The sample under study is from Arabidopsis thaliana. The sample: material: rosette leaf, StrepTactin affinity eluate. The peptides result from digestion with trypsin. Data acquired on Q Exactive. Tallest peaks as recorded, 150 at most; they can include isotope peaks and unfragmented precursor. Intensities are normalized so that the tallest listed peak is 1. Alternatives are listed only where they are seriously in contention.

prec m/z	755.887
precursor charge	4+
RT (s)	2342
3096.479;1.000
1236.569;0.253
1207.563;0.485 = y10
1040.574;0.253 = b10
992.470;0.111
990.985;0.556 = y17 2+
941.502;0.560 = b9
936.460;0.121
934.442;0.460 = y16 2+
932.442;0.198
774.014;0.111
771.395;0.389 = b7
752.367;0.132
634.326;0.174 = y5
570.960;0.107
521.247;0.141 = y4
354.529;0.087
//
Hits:
1. LREDGSLIGVLSTEQSKTDDELLQMSR [very likely]
Modifications: none; Chemical formula: C125H214N36O48S; Calculated mass: 3019.5132 Da; Explained intensity: 59%; Backbone bonds with an ion: 7 of 26; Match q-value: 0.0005; Order taken from the database: L1-L7, I8-G9, S12-K17, T18-L22, Q24-R27